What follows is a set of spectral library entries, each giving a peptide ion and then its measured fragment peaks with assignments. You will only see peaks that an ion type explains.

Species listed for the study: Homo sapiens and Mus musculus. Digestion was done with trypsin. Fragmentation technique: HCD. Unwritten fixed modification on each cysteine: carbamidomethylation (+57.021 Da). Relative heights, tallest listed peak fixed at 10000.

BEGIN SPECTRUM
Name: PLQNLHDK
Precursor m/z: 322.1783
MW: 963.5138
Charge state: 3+
110.071 / 2470 H immonium,
129.102 / 4570 y1-18,
130.086 / 2942 y1-17,
147.112 / 10000 y1,
183.149 / 850 a2,
211.144 / 276 b2,
242.149 / 294 int. LQ,
243.109 / 103 int. QN,
251.150 / 148 int. LH,
253.092 / 435 int. HD,
262.138 / 383 y2,
339.204 / 308 b3,
365.189 / 116 int. NLH,
368.690 / 303 y6-18^2,
369.183 / 452 y6-17^2,
377.696 / 118 y6^2,
399.200 / 738 y3,
434.240 / 173 y7^2,
453.248 / 195 b4,
512.280 / 244 y4,
626.320 / 443 y5,
737.358 / 363 y6-17,
754.380 / 232 y6
END SPECTRUM
Certainty: confident, 99%